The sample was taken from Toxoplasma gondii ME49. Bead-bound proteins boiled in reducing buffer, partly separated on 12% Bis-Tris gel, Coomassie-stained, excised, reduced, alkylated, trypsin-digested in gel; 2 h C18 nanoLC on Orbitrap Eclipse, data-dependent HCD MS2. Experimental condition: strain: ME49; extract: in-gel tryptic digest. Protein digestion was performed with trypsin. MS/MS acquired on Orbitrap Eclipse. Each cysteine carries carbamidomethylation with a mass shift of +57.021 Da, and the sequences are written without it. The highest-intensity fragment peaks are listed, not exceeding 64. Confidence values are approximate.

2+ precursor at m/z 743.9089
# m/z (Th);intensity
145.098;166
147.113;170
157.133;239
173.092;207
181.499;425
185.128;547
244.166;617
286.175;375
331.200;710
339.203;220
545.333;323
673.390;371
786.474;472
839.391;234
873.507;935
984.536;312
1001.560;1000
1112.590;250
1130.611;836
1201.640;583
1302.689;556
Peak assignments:
m/z 147.113: y1 +K
m/z 244.166: y2 +P
m/z 331.200: y3 +S
m/z 545.333: y5 +TL
m/z 673.390: y6 +Q
m/z 786.474: y7 +L
m/z 873.507: y8 +S
m/z 1001.560: y9 +Q
m/z 1130.611: y10 +E
m/z 1201.640: y11 +A
m/z 1302.689: y12 +T
m/z 185.128: b2 +IA
m/z 286.175: b3 +T
m/z 984.536: y9-NH3
m/z 1112.590: y10-H2O
m/z 339.203: b4-H2O
m/z 157.133: a2
m/z 145.098: internal AT-CO
m/z 173.092: internal AT
Possible peptides:
* IATAEQSLQTLSPK: 99%
Modified residues: none
Elemental formula: C64H111N17O23
Monoisotopic mass: 1485.8039 Da
Precursor error: -0.4 ppm
Share of listed intensity explained: 93%
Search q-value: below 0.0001
Order taken from the database: I1-A2, T10-L11